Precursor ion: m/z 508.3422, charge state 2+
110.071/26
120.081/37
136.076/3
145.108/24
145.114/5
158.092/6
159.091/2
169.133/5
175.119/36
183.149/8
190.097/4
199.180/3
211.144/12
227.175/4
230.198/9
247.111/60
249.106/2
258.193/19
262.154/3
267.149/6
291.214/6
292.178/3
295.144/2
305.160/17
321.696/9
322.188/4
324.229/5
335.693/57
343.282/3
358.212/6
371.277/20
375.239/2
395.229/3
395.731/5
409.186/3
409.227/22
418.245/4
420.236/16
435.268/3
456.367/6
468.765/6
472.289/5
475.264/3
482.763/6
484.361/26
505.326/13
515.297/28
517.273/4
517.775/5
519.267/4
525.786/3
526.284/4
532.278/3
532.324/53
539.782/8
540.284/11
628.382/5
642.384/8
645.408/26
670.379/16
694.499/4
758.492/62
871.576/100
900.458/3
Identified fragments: 120.081 -> Imm-F; 145.108 -> cleaved tag; 158.092 -> y1-NH3; 175.119 -> y1; 183.149 -> LP-CO internal; 199.180 -> LL-CO internal; 211.144 -> LP internal; 227.175 -> LL internal; 230.198 -> a1; 258.193 -> b1; 305.160 -> y2-NH3; 322.188 -> y2; 324.229 -> LLP internal; 343.282 -> a2; 358.212 -> PLF internal; 371.277 -> b2; 418.245 -> y3-NH3; 435.268 -> y3; 456.367 -> a3; 484.361 -> b3; 515.297 -> y4-NH3; 532.324 -> y4; 628.382 -> y5-NH3; 645.408 -> y5; 694.499 -> b5; 758.492 -> y6
Top hit: (itraq4)-LLLPLFR
How sure: tentative
Not ruled out: (itraq4)-ILLPLFR, tentative
These differ only by I and L, which have the same mass.

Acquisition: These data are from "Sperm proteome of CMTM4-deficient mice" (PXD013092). Sample organism: Mus musculus. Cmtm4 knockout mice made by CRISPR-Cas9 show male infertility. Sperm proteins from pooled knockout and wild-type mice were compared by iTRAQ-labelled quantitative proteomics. The enzyme used for digestion was trypsin. Note that the instrument was Q Exactive.